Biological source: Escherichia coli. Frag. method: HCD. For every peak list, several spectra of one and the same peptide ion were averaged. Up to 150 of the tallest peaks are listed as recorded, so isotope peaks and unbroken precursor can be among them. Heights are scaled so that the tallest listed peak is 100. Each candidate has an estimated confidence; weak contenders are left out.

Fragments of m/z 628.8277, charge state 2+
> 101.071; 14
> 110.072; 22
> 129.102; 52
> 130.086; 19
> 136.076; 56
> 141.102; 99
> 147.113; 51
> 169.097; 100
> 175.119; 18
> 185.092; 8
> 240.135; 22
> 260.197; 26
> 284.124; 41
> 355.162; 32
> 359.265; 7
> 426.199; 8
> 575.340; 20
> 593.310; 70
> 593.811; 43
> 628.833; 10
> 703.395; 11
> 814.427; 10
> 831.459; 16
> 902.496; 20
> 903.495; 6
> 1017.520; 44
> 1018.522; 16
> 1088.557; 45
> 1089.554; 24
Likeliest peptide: APADAQQSEVLK, probability 99%
Theoretical neutral mass: 1255.6408 Da | Matched intensity: 88% | Backbone bonds with an ion: 10 of 11 | From protein: Isoleucine--tRNA ligase (ileS, P00956) | Position in protein: 876-887 | Protein's organism: Escherichia coli | Residues whose order the peaks leave open: S8-E9
Explained peaks: 169.097 [b2], 141.102 [a2], 593.310 [y11++], 129.102 [y1-H2O], 147.113 [y1], 1088.557 [y10], 1017.520 [y9], 593.811 [y11++ iso1], 284.124 [internal PAD], 355.162 [b4], 260.197 [y2], 1089.554 [y10 iso1], 240.135 [b3], 902.496 [y8], 575.340 [y5], 130.086 [y1-NH3], 1018.522 [y9 iso1], 831.459 [y7], 101.071 [imm. Q], 703.395 [y6], 814.427 [y7-NH3], 628.833 [precursor++], 426.199 [b5], 359.265 [y3], 903.495 [y8 iso1]